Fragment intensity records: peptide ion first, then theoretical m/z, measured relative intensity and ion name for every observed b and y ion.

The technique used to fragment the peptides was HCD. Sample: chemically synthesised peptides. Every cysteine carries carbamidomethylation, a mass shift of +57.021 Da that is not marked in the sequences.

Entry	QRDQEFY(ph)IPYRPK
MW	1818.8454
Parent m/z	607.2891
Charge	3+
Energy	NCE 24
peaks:
147.113=20 [y1] | 244.166=60 [y2] | 329.151=10 [b5²⁺] | 330.695=460 [y5²⁺]
387.237=160 [y6²⁺] | 400.267=40 [y3] | 402.685=30 [b6²⁺] | 508.752=20 [y7²⁺]
524.200=549 [b7²⁺] | 528.253=20 [b4] | 563.330=50 [y4] | 580.742=60 [b8²⁺]
582.286=50 [y8²⁺] | 657.295=90 [b5] | 660.383=999 [y5] | 773.467=80 [y6]
788.851=40 [b11²⁺] | 804.363=100 [b6] | 1016.497=70 [y7] | 1047.393=110 [b7]
1160.477=40 [b8]

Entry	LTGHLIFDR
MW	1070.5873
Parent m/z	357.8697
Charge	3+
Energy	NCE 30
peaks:
175.119=460 [y1] | 205.113=20 [b4²⁺] | 215.139=30 [b2] | 290.146=60 [y2]
400.724=569 [y6²⁺] | 409.219=180 [b4] | 429.235=140 [y7²⁺] | 437.214=450 [y3]
479.759=200 [y8²⁺] | 522.303=40 [b5] | 550.298=859 [y4] | 663.382=999 [y5]
800.441=50 [y6] | 857.463=20 [y7]

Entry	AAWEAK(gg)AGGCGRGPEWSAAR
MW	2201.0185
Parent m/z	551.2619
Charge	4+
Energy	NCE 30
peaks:
143.081=150 [b2] | 175.119=50 [y1] | 246.156=20 [y2] | 317.193=40 [y3]
329.161=60 [b3] | 404.225=110 [y4] | 454.211=10 [y13³⁺] | 458.203=40 [b4]
515.265=20 [y9²⁺] | 529.241=20 [b5] | 543.776=120 [y10²⁺] | 558.602=140 [y15³⁺]
582.281=210 [y16³⁺] | 590.305=80 [y5] | 600.274=120 [b16³⁺] | 623.791=120 [y11²⁺]
625.296=60 [y17³⁺] | 652.302=190 [y12²⁺] | 680.812=829 [y13²⁺] | 687.322=180 [y18³⁺]
711.001=20 [y19³⁺] | 716.331=999 [y14²⁺] | 719.347=10 [y6] | 816.400=30 [y7]
837.400=120 [y15²⁺] | 872.918=260 [y16²⁺] | 873.421=260 [y8] | 937.440=100 [y17²⁺]

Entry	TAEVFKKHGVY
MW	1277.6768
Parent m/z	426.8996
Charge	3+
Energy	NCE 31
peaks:
173.092=889 [b2] | 182.081=959 [y1] | 281.150=100 [y2] | 302.135=160 [b3]
338.171=40 [y3] | 366.214=90 [y6²⁺] | 401.203=30 [b4] | 439.748=509 [y7²⁺]
471.264=10 [b8²⁺] | 475.230=330 [y4] | 489.282=529 [y8²⁺] | 549.309=40 [b10²⁺]
553.803=719 [y9²⁺] | 589.322=999 [y10²⁺] | 603.325=270 [y5] | 731.420=230 [y6]
878.488=310 [y7] | 977.557=70 [y8]

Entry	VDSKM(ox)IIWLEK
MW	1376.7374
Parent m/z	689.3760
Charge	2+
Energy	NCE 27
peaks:
147.113=170 [y1] | 215.103=70 [b2] | 276.155=170 [y2] | 302.135=30 [b3]
389.239=150 [y3] | 430.230=50 [b4] | 495.260=50 [b8²⁺] | 538.812=110 [y8²⁺]
551.802=30 [b9²⁺] | 575.319=230 [y4] | 577.265=60 [b5] | 582.328=999 [y9²⁺]
616.323=10 [b10²⁺] | 639.842=210 [y10²⁺] | 688.403=140 [y5] | 690.349=80 [b6]
801.487=120 [y6] | 803.433=130 [b7] | 948.522=260 [y7] | 989.512=90 [b8]
1076.617=20 [y8] | 1102.597=70 [b9] | 1163.649=40 [y9] | 1231.639=40 [b10]

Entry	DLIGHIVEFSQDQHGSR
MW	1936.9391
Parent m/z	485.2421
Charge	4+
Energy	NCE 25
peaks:
175.119=10 [y1] | 228.619=10 [y4²⁺] | 229.118=200 [b2] | 292.649=20 [y5²⁺]
319.172=30 [y3] | 342.202=20 [b3] | 350.162=10 [y6²⁺] | 354.497=10 [y9³⁺]
414.191=20 [y7²⁺] | 456.231=40 [y4] | 457.707=100 [y8²⁺] | 513.915=180 [y13³⁺]
531.242=90 [y9²⁺] | 532.922=360 [y14³⁺] | 536.283=20 [b5] | 570.617=999 [y15³⁺]
584.290=20 [y5] | 595.763=110 [y10²⁺] | 645.297=190 [y11²⁺] | 649.367=40 [b6]
699.317=30 [y6] | 701.839=130 [y12²⁺] | 798.879=10 [y14²⁺] | 877.478=10 [b8]
914.407=20 [y8]

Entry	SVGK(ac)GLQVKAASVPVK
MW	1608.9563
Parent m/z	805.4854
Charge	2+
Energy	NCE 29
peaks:
147.113=200 [y1] | 187.108=100 [b2] | 246.181=60 [y2] | 343.234=999 [y3]
400.255=20 [y8²⁺] | 414.235=120 [b4] | 442.302=60 [y4] | 513.819=20 [y10²⁺]
529.334=50 [y5] | 584.340=20 [b6] | 584.838=20 [b12²⁺] | 598.872=110 [y12²⁺]
600.372=80 [y6] | 671.409=110 [y7] | 682.898=20 [b14²⁺] | 683.924=130 [y13²⁺]
712.435=649 [y14²⁺] | 761.969=60 [y15²⁺] | 799.504=170 [y8] | 811.467=100 [b8]
898.572=140 [y9] | 1010.599=60 [b10] | 1026.631=160 [y10] | 1081.636=140 [b11]
1139.715=60 [y11] | 1168.668=30 [b12] | 1196.736=270 [y12] | 1267.737=260 [b13]
1423.863=30 [y14]

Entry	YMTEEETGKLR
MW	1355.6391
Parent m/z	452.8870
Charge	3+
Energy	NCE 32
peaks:
175.119=460 [y1] | 237.163=40 [y4²⁺] | 287.687=150 [y5²⁺] | 288.203=240 [y2]
295.111=110 [b2] | 352.208=60 [y6²⁺] | 396.159=20 [b3] | 416.298=100 [y3]
416.730=280 [y7²⁺] | 473.319=539 [y4] | 481.251=270 [y8²⁺] | 531.775=899 [y9²⁺]
574.367=749 [y5] | 597.295=250 [y10²⁺] | 703.410=609 [y6] | 832.452=999 [y7]
961.495=280 [y8] | 1062.543=100 [y9]

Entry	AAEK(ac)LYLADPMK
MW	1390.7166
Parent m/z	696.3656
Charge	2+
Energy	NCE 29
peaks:
143.081=170 [b2] | 147.113=80 [y1] | 272.124=70 [b3] | 278.153=50 [y2]
375.206=819 [y3] | 442.230=330 [b4] | 490.233=230 [y4] | 555.314=160 [b5]
560.807=60 [y9²⁺] | 561.270=280 [y5] | 625.328=40 [y10²⁺] | 660.847=20 [y11²⁺]
674.354=400 [y6] | 718.377=90 [b6] | 831.461=50 [b7] | 837.417=999 [y7]
902.498=30 [b8] | 950.502=769 [y8] | 1120.607=250 [y9] | 1249.650=130 [y10]